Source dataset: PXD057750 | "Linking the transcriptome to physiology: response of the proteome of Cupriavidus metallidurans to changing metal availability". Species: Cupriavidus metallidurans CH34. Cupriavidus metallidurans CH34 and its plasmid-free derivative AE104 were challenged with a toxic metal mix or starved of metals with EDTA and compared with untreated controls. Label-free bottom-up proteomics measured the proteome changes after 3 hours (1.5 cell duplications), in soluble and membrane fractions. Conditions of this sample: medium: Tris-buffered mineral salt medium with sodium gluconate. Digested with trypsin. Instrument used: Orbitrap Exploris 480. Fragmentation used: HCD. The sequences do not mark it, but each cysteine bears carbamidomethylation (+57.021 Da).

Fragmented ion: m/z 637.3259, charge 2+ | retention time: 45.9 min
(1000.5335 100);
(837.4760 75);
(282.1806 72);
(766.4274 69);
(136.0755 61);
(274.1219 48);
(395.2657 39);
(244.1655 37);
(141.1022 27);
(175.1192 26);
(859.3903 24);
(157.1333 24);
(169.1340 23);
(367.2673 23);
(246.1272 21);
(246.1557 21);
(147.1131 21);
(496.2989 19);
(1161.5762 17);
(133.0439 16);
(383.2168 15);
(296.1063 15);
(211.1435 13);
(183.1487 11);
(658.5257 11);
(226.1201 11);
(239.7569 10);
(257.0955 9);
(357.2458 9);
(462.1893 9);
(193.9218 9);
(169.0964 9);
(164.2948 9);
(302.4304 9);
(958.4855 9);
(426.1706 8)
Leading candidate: LCYAGNVLHAR
Confidence in the match: secure
Other possibilities: nothing close
Modifications: only the fixed ones
Formula: C55H88N18O15S
Explained intensity: 51%
Bonds covered: 7 of 10
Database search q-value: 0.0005
Protein: ATP phosphoribosyltransferase regulatory subunit (hisZ, Q1LLK0)
Protein positions: 102-112
Measured neutral mass: 1272.637 Da
Residues the ladder does not order: L1-C2, G5-V7
Assigned peaks: 175.1192 is y1; 246.1557 is y2; 383.2168 is y3; 496.2989 is y4; 766.4274 is y7; 837.4760 is y8; 1000.5335 is y9; 274.1219 is b2; 246.1272 is a2; 133.0439 is Imm-C(cam); 136.0755 is Imm-Y